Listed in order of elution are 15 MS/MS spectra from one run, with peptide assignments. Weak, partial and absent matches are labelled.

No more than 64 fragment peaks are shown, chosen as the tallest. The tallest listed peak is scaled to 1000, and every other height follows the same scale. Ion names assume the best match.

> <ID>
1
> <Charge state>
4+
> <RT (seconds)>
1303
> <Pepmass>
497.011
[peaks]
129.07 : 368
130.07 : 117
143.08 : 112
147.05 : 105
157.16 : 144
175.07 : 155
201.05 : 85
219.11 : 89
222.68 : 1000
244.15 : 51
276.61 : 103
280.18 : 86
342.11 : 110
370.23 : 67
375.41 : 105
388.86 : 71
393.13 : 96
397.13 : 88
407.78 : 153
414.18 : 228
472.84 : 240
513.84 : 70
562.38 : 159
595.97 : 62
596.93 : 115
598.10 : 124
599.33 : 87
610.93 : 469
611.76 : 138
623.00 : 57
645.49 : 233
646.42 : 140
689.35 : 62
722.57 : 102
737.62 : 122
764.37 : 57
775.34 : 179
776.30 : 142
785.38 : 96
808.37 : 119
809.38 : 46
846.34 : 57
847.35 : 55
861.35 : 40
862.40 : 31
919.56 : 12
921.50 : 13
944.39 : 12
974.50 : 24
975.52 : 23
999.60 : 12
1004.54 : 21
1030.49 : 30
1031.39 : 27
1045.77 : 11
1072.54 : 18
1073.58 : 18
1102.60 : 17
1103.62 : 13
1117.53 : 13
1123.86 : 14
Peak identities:
* 157.16 = y1-H2O
* 175.07 = y1
* 222.68 = y3^2
* 280.18 = y4^2
* 375.41 = y9^3
* 393.13 = y6^2
* 397.13 = b4-NH3
* 414.18 = b4
* 472.84 = parent-H3PO4^4
* 513.84 = y8^2
* 562.38 = y9^2
* 596.93 = y10-H3PO4^2
* 598.10 = b6
* 645.49 = y11-H3PO4^2
* 689.35 = y12-H3PO4^2
* 722.57 = b14-H3PO4^2
* 737.62 = y13-H3PO4^2 or y12^2
* 764.37 = b8-H3PO4
* 785.38 = y6
* 861.35 = b9-H3PO4
* 974.50 = b10-H3PO4
* 1072.54 = b10
* 1102.60 = b11-H3PO4
* 1103.62 = b11-H3PO4 13C
Best match: KGIDPSPS(ph)PLKPEDIRR
Estimated confidence: fairly high
Observed mass: 1984.015 Da

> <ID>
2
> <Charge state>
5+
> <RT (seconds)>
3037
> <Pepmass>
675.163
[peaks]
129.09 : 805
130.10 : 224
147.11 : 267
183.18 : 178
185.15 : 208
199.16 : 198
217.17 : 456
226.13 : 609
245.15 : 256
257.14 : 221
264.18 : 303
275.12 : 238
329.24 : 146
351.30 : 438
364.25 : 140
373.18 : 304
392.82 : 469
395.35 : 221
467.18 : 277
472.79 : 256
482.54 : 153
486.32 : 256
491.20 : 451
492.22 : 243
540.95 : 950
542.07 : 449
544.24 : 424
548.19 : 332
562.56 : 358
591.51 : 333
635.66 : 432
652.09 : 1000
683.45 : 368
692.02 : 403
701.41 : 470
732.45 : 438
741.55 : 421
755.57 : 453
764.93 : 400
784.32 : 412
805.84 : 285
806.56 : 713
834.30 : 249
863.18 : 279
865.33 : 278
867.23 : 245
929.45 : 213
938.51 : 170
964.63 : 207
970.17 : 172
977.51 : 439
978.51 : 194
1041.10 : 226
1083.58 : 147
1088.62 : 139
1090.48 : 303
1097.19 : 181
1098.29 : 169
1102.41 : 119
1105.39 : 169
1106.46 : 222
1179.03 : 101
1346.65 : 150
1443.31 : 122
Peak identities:
* 129.09 = y1-H2O
* 147.11 = y1
* 257.14 = y2-H2O
* 275.12 = y2
* 351.30 = y6^2
* 392.82 = y7-H3PO4^2
* 491.20 = y4
* 540.95 = y9^2
* 635.66 = b12^2
* 692.02 = b13^2
* 701.41 = y6
* 741.55 = b14^2
* 764.93 = b21^3
* 784.32 = y7-H3PO4 or y14-H3PO4^2
* 805.84 = b15^2
* 865.33 = y7-NH3
* 929.45 = b9-NH3
* 1083.58 = b10
* 1097.19 = b20^2
Best match: IGPKKPLPDHVSIVEPKDEIVPTT(ph)PISEQK
Estimated confidence: fairly high
Observed mass: 3370.779 Da

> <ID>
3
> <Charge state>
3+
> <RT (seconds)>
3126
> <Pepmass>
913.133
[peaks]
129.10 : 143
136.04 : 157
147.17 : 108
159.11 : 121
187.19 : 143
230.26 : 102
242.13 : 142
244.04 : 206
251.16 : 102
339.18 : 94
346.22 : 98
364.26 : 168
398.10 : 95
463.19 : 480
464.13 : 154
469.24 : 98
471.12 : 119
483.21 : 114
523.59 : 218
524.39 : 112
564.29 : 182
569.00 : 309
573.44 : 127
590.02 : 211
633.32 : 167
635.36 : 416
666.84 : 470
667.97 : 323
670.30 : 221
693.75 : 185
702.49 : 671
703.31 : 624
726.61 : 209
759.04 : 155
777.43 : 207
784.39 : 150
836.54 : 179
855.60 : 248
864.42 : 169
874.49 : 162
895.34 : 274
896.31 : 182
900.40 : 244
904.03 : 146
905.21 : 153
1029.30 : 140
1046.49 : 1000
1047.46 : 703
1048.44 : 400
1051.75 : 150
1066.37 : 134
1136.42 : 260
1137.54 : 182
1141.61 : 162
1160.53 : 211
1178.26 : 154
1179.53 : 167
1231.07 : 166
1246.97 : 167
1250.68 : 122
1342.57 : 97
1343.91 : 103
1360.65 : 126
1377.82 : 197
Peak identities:
* 129.10 = y1-H2O
* 147.17 = y1
* 251.16 = b2
* 346.22 = b3-H2O
* 364.26 = b3
* 463.19 = y4
* 464.13 = y4 13C
* 569.00 = b11^2
* 633.32 = y6
* 635.36 = b6
* 836.54 = b8
* 874.49 = b16^2
* 1051.75 = y19^2
* 1136.42 = b11
* 1377.82 = b13
Best match: HILPSSNSGNELQLEQENIAVSQTK isolated at M+1
Estimated confidence: fairly high
Observed mass: 2736.377 Da (M+1 peak)

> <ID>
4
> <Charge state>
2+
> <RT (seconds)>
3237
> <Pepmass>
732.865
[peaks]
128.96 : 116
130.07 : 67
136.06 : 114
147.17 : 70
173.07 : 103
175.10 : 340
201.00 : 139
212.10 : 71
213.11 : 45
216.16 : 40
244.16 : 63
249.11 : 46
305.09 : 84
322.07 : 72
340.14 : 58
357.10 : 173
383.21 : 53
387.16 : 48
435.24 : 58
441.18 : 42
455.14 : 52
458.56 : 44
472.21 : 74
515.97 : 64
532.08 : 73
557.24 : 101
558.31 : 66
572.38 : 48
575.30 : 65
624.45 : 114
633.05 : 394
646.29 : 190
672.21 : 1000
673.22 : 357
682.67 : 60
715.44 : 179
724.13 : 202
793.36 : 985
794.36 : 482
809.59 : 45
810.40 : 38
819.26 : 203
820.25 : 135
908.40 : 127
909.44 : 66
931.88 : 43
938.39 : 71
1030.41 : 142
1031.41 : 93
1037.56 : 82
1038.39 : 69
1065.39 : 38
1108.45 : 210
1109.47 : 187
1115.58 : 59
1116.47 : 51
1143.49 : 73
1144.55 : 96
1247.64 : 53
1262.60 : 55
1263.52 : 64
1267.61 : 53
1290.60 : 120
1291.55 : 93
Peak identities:
* 173.07 = a2
* 175.10 = y1
* 201.00 = b2
* 305.09 = y2-NH3
* 322.07 = y2
* 340.14 = b3-NH3
* 357.10 = b3
* 435.24 = y3
* 557.24 = b5
* 633.05 = y10^2
* 646.29 = y5
* 672.21 = b6
* 673.22 = b6 13C
* 793.36 = y6
* 794.36 = y6 13C
* 819.26 = b7
* 820.25 = b7 13C
* 908.40 = y7
* 909.44 = y7 13C
* 1030.41 = b9
* 1031.41 = b9 13C
* 1037.56 = y8
* 1038.39 = y8 13C
* 1108.45 = y9
* 1109.47 = y9 13C
* 1143.49 = b10
* 1247.64 = y10-NH3
* 1262.60 = a11
* 1290.60 = b11
* 1291.55 = b11 13C
Best match: AERAEDFPNLFR
Estimated confidence: high
Observed mass: 1463.715 Da

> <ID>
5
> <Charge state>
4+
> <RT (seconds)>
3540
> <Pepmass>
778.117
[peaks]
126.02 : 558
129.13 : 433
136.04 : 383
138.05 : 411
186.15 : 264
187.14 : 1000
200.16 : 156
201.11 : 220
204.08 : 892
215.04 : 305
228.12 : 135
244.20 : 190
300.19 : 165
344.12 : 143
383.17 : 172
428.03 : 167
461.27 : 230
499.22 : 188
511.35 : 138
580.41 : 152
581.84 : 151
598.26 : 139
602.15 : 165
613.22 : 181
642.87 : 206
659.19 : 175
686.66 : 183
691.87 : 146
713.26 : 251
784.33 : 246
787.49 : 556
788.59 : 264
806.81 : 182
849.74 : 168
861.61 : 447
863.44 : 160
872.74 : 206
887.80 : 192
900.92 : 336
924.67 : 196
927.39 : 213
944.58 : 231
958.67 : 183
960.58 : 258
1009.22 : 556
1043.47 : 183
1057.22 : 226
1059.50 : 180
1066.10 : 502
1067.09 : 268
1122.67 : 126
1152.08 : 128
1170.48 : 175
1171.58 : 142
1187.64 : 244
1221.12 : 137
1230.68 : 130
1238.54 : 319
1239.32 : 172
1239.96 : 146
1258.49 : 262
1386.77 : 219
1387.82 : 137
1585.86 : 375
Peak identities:
* 187.14 = a2
* 215.04 = b2
* 344.12 = b3
* 383.17 = y3
* 511.35 = y4
* 613.22 = b6-H2O
* 642.87 = y11^2
* 686.66 = y12^2
* 787.49 = y14^2
* 863.44 = b8
* 900.92 = y16^2
* 958.67 = y17^2
* 1009.22 = y18^2
* 1043.47 = y9
* 1057.22 = y19-H2O^2
* 1066.10 = y19^2
* 1122.67 = y20^2
* 1238.54 = y22^2
Best match: TIESTVCELNTDNISDSLKEGNTMQAHR isolated at M+3
Estimated confidence: high
Observed mass: 3108.439 Da (M+3 peak)

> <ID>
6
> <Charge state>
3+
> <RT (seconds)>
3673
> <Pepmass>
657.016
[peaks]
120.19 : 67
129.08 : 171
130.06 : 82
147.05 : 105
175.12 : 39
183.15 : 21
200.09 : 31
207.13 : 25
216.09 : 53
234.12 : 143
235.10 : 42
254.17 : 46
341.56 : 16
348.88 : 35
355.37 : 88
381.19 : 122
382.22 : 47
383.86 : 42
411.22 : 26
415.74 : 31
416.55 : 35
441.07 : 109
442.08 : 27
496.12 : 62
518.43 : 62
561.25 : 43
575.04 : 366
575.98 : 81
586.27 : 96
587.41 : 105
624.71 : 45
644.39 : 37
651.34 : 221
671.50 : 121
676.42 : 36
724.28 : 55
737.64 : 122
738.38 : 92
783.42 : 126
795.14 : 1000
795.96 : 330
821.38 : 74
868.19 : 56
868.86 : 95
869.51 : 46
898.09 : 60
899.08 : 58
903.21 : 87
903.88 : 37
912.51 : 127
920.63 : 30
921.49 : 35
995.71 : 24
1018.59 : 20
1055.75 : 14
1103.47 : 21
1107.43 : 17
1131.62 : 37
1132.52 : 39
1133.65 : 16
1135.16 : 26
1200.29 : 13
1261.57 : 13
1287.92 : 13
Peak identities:
* 129.08 = y1-H2O
* 147.05 = y1
* 216.09 = y2-H2O
* 234.12 = y2
* 254.17 = b2
* 355.37 = b6^2
* 381.19 = y3
* 411.22 = y7^2
* 575.04 = b11^2
* 651.34 = parent-H2O^3
* 724.28 = y6
* 737.64 = y14^2 or b14^2
* 795.14 = b15^2
* 821.38 = y7
* 868.86 = b16^2
* 903.21 = b17-H2O^2
* 1131.62 = b11-NH3
Best match: PRIEGRPGATLPPMDFSK
Estimated confidence: high
Observed mass: 1968.026 Da

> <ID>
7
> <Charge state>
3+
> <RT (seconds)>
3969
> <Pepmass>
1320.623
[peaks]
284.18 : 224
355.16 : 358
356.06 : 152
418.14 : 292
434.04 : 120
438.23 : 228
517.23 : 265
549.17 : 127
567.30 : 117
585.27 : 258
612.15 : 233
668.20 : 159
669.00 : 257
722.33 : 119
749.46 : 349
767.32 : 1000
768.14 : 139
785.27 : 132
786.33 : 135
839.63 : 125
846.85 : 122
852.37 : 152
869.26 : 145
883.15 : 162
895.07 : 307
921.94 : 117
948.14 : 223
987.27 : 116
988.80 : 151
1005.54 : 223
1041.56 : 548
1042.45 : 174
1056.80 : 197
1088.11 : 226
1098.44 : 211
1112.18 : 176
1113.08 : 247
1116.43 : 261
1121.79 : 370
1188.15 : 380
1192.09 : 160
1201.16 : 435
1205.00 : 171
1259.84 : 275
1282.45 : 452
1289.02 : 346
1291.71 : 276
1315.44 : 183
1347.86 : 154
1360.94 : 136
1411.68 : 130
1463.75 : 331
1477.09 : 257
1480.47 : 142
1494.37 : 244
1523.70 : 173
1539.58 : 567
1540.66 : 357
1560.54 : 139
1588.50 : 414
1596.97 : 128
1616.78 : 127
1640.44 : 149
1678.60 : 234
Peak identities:
* 284.18 = b3
* 355.16 = b4
* 418.14 = y4
* 438.23 = b5-H2O
* 517.23 = y5
* 567.30 = b6-H2O
* 585.27 = b6
* 668.20 = b7-H2O
* 767.32 = b8-H2O
* 768.14 = b8-H2O 13C
* 785.27 = b8
* 895.07 = b17^2
* 1041.56 = y11
* 1042.45 = y11 13C
* 1121.79 = b21^2
* 1205.00 = b22^2
* 1289.02 = b24^2
* 1463.75 = y16-NH3
* 1523.70 = b15
* 1539.58 = y30^2
* 1588.50 = y31^2
Best match: PGEATETVPAAEQELHQPQVES(ph)APSPSAPAEGAVVAEAK
Estimated confidence: medium
Runners-up: PGEATETVPAAEQELHQPQVESAPS(ph)PSAPAEGAVVAEAK - very low
These differ only in where the modification sits.
Observed mass: 3958.847 Da

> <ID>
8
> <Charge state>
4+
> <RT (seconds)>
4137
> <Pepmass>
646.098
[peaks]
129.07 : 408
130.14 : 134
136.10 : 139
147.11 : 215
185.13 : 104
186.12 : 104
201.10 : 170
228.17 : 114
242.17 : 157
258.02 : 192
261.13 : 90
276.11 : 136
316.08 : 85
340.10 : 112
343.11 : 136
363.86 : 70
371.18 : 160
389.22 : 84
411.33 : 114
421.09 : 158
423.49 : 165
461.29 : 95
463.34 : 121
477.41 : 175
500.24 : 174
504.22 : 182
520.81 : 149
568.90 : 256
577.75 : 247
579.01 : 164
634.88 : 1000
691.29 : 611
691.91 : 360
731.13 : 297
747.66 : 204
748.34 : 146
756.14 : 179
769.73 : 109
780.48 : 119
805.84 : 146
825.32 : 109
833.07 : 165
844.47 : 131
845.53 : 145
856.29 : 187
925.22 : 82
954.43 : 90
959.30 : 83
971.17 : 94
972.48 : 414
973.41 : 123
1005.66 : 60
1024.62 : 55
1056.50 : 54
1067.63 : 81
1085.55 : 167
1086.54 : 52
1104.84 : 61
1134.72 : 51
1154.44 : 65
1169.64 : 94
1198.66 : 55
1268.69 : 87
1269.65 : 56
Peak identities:
* 129.07 = y1-H2O
* 147.11 = y1
* 261.13 = y2
* 276.11 = a2
* 343.11 = b3-H2O
* 363.86 = b6^2
* 477.41 = b8^2
* 504.22 = y4
* 520.81 = b9^2
* 577.75 = b10^2
* 634.88 = b11^2
* 691.29 = b12^2
* 748.34 = b13^2
* 833.07 = b15^2
* 844.47 = y7
* 925.22 = b17^2
* 954.43 = y9-H2O
* 972.48 = y9
* 973.41 = y9 13C
* 1085.55 = y10
* 1086.54 = y10 13C
* 1154.44 = b10
* 1198.66 = y11
* 1268.69 = b11
* 1269.65 = b11 13C
Best match: FRGHLDNISNNLLIGAINIENNK isolated at M+2
Estimated confidence: high
Observed mass: 2580.363 Da (M+2 peak)

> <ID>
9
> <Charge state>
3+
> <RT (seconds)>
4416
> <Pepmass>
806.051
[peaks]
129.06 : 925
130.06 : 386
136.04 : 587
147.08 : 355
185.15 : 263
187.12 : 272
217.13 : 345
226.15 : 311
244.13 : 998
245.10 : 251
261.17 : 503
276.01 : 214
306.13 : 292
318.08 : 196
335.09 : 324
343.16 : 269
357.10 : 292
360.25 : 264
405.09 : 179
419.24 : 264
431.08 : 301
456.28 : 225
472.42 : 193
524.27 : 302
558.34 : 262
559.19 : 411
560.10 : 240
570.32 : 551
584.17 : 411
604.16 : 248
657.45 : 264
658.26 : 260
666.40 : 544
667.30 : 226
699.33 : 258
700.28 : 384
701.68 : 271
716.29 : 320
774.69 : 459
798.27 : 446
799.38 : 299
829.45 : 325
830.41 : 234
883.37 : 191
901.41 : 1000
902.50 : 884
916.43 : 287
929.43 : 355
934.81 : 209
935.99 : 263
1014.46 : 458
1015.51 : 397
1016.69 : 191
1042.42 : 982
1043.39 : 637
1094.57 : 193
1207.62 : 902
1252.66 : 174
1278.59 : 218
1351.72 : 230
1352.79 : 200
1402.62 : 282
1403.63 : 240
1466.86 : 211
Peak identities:
* 129.06 = y1-H2O
* 136.04 = imm Y
* 147.08 = y1
* 187.12 = b2
* 226.15 = y2-H2O
* 244.13 = y2
* 343.16 = y3
* 558.34 = b9^2
* 584.17 = y5
* 657.45 = b11-H2O^2
* 666.40 = b11^2
* 699.33 = y6
* 701.68 = b12^2 or y13^2
* 798.27 = y7
* 799.38 = y7 13C
* 883.37 = y8-H2O
* 901.41 = y8
* 916.43 = b8-H3PO4
* 1014.46 = y9
* 1402.62 = y13 or b12
Best match: VST(ph)PYKEETTDAICVDIQVPK
Estimated confidence: low
Runners-up: VSTPYKEET(ph)TDAICVDIQVPK - very low; VSTPYKEETT(ph)DAICVDIQVPK - very low
These differ only in where the modification sits.
Observed mass: 2415.131 Da

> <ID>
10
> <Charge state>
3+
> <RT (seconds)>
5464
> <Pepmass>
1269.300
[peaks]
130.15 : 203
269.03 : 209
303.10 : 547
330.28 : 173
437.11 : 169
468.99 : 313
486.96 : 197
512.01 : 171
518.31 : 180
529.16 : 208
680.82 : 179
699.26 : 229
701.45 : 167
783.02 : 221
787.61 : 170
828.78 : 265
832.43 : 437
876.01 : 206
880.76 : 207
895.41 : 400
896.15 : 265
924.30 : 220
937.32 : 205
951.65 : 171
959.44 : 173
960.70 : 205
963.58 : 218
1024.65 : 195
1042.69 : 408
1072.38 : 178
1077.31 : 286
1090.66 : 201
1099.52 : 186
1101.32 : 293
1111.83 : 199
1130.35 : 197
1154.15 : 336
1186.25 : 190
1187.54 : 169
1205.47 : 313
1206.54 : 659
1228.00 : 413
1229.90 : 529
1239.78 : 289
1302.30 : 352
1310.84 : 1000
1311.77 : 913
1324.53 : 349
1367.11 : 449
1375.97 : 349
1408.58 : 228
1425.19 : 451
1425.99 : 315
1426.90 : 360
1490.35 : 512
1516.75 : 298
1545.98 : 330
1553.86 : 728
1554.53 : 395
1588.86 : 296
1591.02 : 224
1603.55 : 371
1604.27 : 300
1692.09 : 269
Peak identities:
* 303.10 = y2
* 330.28 = b3
* 529.16 = b5
* 699.26 = b7
* 828.78 = y14^2
* 832.43 = y7
* 951.65 = y16-H2O^2
* 960.70 = y16^2
* 1090.66 = y18-H2O^2
* 1099.52 = y18^2
* 1205.47 = y20^2
* 1310.84 = y22^2
* 1425.19 = y24^2
* 1553.86 = y26^2
* 1603.55 = y27^2
Best match: IESAQAVEEVEPLPDDYYTRPINLTEVTTLDQR isolated at M+1
Estimated confidence: fairly high
Observed mass: 3804.878 Da (M+1 peak)

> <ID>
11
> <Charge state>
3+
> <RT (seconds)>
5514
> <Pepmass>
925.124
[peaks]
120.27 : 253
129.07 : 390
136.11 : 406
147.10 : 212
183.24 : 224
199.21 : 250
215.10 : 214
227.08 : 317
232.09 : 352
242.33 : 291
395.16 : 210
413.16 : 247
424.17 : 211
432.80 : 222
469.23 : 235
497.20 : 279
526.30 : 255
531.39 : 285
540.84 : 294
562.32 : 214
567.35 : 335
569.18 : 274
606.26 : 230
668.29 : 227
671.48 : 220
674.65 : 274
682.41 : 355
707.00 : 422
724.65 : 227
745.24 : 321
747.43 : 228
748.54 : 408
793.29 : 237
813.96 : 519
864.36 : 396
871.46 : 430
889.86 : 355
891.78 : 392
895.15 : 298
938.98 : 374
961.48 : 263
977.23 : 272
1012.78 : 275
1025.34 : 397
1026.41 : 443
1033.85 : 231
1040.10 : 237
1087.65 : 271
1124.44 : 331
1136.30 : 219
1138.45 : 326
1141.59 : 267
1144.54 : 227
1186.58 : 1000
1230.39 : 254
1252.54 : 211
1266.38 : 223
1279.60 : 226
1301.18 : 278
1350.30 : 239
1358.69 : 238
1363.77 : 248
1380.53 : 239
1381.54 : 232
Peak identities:
* 136.11 = imm Y
* 147.10 = a2
* 215.10 = y2-NH3
* 232.09 = y2
* 395.16 = y3
* 413.16 = b4
* 497.20 = b10^2
* 540.84 = b11^2
* 747.43 = y13^2
* 793.29 = b8
* 961.48 = b20^2
* 1025.34 = y9
* 1087.65 = y21-H2O^2
* 1138.45 = y10
* 1252.54 = y11
* 1279.60 = b14
* 1380.53 = y12
* 1381.54 = y12 13C
Best match: SSHTPAVLEASAGAIQNLCAGNWVYGR isolated at M+1
Estimated confidence: fairly high
Observed mass: 2772.350 Da (M+1 peak)

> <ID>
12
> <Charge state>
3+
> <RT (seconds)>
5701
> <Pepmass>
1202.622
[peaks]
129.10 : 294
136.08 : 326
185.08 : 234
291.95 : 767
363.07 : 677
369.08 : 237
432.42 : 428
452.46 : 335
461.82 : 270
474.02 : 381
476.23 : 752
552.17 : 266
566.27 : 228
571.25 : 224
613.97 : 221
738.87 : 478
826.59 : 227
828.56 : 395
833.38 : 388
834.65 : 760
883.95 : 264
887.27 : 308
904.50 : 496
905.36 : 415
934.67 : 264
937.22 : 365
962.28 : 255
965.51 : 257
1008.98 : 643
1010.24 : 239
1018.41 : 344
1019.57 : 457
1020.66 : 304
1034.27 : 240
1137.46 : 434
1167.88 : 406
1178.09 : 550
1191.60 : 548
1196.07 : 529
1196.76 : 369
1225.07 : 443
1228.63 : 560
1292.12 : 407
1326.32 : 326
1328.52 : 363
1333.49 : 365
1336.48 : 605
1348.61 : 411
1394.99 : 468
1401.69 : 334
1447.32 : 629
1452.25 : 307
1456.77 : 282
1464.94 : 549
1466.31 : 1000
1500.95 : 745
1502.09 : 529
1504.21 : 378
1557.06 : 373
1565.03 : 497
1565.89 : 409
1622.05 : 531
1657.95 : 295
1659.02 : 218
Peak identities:
* 291.95 = b3
* 363.07 = b4
* 369.08 = y6^2
* 476.23 = b5
* 566.27 = y10^2
* 833.38 = y7
* 904.50 = y8
* 1008.98 = b18^2
* 1018.41 = y9
* 1196.07 = parent-H2O^3
* 1336.48 = y23^2
* 1500.95 = y26^2
* 1565.03 = y27^2
Best match: SGFAIQAEEEQLRVQLDTIQSELNAPTQFKGR isolated at M+2
Estimated confidence: fairly high
Observed mass: 3604.844 Da (M+2 peak)

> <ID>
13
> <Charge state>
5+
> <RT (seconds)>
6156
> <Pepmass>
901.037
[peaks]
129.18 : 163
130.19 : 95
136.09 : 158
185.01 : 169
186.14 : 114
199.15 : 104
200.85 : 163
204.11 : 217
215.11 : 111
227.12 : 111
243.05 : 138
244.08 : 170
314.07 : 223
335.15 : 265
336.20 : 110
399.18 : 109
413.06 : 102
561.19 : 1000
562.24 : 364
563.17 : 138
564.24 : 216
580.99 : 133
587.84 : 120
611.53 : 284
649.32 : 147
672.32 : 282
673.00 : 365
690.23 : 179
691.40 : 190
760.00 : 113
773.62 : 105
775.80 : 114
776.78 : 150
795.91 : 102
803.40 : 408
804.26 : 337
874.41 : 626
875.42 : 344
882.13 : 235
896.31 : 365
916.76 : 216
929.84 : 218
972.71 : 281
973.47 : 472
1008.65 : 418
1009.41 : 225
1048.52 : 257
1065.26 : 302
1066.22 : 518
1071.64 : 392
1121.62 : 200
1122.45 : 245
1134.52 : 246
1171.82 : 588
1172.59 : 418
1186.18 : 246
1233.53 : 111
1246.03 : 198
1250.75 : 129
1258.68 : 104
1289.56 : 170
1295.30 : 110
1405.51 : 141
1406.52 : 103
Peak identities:
* 129.18 = y1-H2O
* 136.09 = imm Y
* 204.11 = y2
* 215.11 = a2
* 243.05 = b2
* 314.07 = b3
* 335.15 = y3
* 561.19 = y5
* 562.24 = y5 13C
* 672.32 = y6-H2O
* 690.23 = y6
* 776.78 = b13^2
* 803.40 = y7
* 874.41 = y8
* 875.42 = y8 13C
* 916.76 = b16^2
* 1008.65 = b18^2
* 1065.26 = b19^2 or y19^2
* 1071.64 = b28^3
* 1121.62 = b20^2
* 1171.82 = b31^3
* 1186.18 = y21^2 or b21^2
* 1405.51 = b24^2 or y26^2
Best match: IEALQTHDNHMVYHAALALIEKYFSGEEADDIALEPEMGK isolated at M+2
Estimated confidence: fairly high
Runners-up: IEALQTHDN(deam)HMVYHAALALIEKYFSGEEADDIALEPEMGK isolated at M+1 - very low
A deamidated peptide is hard to tell from a heavier isotope of the unmodified one.
Observed mass: 4500.149 Da (M+2 peak)

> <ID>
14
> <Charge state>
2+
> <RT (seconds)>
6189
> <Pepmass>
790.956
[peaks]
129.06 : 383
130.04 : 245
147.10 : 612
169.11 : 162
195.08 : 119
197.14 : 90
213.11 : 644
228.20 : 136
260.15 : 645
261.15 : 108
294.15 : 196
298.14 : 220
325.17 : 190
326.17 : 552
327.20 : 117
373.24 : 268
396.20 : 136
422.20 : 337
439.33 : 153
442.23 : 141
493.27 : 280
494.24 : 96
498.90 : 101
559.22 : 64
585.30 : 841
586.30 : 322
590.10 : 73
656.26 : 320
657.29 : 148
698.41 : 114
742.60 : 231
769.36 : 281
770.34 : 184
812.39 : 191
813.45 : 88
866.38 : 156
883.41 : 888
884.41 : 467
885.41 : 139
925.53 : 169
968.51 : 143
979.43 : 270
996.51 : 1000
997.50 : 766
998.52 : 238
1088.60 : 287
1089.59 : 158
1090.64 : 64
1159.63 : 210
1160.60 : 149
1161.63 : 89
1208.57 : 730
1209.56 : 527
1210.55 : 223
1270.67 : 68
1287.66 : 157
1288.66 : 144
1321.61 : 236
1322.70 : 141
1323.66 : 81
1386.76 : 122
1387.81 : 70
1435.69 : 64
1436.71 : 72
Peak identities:
* 129.06 = y1-H2O
* 147.10 = y1
* 195.08 = b2
* 260.15 = y2
* 294.15 = b3
* 373.24 = y3
* 422.20 = b4
* 493.27 = b5
* 494.24 = b5 13C
* 585.30 = y5
* 586.30 = y5 13C
* 656.26 = b6
* 657.29 = b6 13C
* 698.41 = y6
* 742.60 = y13^2
* 769.36 = b7
* 812.39 = y7
* 813.45 = y7 13C
* 866.38 = b8-NH3
* 883.41 = b8
* 884.41 = b8 13C
* 925.53 = y8
* 968.51 = a9
* 979.43 = b9-NH3
* 996.51 = b9
* 997.50 = b9 13C
* 1088.60 = y9
* 1089.59 = y9 13C
* 1159.63 = y10
* 1160.60 = y10 13C
* 1208.57 = b11
* 1209.56 = b11 13C
* 1270.67 = y11-NH3
* 1287.66 = y11
* 1288.66 = y11 13C
* 1321.61 = b12
* 1322.70 = b12 13C
* 1386.76 = y12
* 1387.81 = y12 13C
Best match: PPVQAYLNIPDIIK
Estimated confidence: high
Observed mass: 1579.897 Da

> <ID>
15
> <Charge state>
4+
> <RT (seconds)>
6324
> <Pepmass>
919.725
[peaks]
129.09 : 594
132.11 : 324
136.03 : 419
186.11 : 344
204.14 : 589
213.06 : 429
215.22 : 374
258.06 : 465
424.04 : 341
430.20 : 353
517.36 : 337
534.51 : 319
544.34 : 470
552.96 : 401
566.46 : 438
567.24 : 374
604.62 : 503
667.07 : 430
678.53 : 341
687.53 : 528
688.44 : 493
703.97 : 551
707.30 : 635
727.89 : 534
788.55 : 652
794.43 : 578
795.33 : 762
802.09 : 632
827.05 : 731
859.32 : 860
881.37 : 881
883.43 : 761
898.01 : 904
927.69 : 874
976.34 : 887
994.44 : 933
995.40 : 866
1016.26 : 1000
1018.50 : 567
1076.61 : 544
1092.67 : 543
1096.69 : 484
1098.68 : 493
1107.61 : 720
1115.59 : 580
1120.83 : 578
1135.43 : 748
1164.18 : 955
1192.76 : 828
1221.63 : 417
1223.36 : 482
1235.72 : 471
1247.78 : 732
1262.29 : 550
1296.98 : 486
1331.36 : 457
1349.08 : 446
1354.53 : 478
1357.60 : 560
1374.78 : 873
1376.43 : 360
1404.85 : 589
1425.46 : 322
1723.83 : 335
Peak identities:
* 129.09 = y1-H2O
* 186.11 = y2-H2O
* 204.14 = y2
* 215.22 = b2
* 517.36 = b9^2
* 707.30 = y7
* 794.43 = y8
* 881.37 = y9
* 994.44 = y10
* 1107.61 = y11
* 1120.83 = b31^3
* 1164.18 = b21^2
* 1235.72 = y12
* 1374.78 = b12
Best match: LTSS(ph)PPRDVVIEVDDTKPLLANQLLSSMSTAIGK
Estimated confidence: medium
Runners-up: LTS(ph)SPPRDVVIEVDDTKPLLANQLLSSMSTAIGK - very low
These differ only in where the modification sits.
Observed mass: 3674.871 Da

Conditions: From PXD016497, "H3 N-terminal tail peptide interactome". Material from Xenopus laevis was analysed. Conditions of this sample: material: egg extract; extract: biotinylated H3.3 N-terminal tail peptide pull-down, streptavidin beads. Protein digestion was performed with trypsin. Mass spectrometer Orbitrap Fusion, fragmentation HCD. Low-resolution MS/MS; allow 0.5 m/z on fragment masses.